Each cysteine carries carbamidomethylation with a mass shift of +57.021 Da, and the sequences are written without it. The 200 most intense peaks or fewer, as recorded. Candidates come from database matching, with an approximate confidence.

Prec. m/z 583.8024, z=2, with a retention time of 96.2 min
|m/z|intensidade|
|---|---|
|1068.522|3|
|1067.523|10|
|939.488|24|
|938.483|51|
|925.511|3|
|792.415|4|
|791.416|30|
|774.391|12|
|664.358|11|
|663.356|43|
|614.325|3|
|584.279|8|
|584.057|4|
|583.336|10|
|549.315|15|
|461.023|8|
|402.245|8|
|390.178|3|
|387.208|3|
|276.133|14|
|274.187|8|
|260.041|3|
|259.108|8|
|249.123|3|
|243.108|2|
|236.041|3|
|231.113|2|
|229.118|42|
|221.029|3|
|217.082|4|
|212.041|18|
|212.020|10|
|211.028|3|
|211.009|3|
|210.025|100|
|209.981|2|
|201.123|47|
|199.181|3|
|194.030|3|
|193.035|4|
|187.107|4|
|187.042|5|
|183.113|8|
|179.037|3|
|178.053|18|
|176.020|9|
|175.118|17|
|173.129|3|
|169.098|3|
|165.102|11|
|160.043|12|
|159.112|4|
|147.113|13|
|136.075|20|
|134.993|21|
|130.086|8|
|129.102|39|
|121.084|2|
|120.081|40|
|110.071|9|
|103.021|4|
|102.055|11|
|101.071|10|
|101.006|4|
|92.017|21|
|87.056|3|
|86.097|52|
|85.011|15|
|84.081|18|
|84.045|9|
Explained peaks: y1 +R 175.12, y2 +V 274.19, y3 +Q 402.25, y4 +F 549.32, y5 +N 663.36, y6 +Q 791.42, y7 +F 938.48, y8 +E 1067.52, b2 +VE 229.12, y6-NH3 774.39, a2 201.12, int FQN 390.18, imm. E-H2O 84.05, imm. N 87.06, imm. Q 101.07, imm. E 102.06, imm. F 120.08, imm. F M+1 121.08, y5 M+1 664.36, y6 M+1 792.42, y7 M+1 939.49, y8 M+1 1068.52
Match: VEFQNFQVR
Confidence in the match: 99%
Elemental formula: C53H79N15O15
Precursor mass error: +1.9 ppm
Explained intensity: 43%
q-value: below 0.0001
Species: Drosophila melanogaster
Residues the ladder does not order: none

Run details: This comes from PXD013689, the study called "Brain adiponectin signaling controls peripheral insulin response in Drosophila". Source species: Drosophila melanogaster. Conditions of this sample: material: whole larvae lysate; extract: anti-Myc immunoprecipitation. For digestion, trypsin was used. What were the spectra measured on? Q Exactive.